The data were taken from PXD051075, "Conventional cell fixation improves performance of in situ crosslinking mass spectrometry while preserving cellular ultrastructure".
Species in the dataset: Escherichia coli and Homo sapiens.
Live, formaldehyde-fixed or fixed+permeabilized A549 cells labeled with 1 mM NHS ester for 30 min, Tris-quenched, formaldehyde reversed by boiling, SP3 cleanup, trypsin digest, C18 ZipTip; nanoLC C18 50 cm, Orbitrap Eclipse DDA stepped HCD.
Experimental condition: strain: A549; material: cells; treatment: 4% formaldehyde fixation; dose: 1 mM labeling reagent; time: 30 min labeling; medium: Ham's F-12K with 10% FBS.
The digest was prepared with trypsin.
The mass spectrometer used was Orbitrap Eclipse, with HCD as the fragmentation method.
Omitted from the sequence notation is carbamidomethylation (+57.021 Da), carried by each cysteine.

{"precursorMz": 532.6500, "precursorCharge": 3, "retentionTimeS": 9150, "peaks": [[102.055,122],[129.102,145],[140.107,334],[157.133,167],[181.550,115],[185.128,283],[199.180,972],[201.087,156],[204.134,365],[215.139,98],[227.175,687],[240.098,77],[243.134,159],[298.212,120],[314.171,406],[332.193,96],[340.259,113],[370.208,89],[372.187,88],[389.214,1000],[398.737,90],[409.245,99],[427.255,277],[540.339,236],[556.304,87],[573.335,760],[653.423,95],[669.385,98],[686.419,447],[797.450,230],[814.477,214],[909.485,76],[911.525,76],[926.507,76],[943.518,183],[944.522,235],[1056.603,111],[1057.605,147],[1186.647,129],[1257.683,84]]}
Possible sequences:
1) ILLAELEQLK(prop)GQGK: 90%
Modified residues: propionylation on K10
Elemental formula: C72H126N18O22
Calculated mass: 1594.9294 Da
Mass error: -0.8 ppm
Intensity explained: 82%
Cleavages seen: 10 of 13
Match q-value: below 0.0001
Protein's organism: Homo sapiens
Neutral mass: 1594.928 Da
Residues the ladder does not order: A4-E5, G13-K14
Labelled peaks: 389.214 = y_4; 199.180 = a_2; 573.335 = y_5; 227.175 = b_2; 686.419 = y_6; 314.171 = internal LAE; 204.134 = y_2; 185.128 = internal LA; 427.255 = internal LLAE; 540.339 = b_5; 797.450 = y_7-NH3; 814.477 = y_7; 943.518 = y_8; 157.133 = internal LA-CO; 243.134 = internal EL; 201.087 = internal AE; 129.102 = y_1-H2O; 102.055 = Imm-E; 298.212 = internal LK(prop); 340.259 = b_3; 1056.603 = y_9; 215.139 = internal EL-CO; 332.193 = y_3; 653.423 = b_6; 370.208 = internal K(prop)GQ; 372.187 = y_4-NH3; 556.304 = y_5-NH3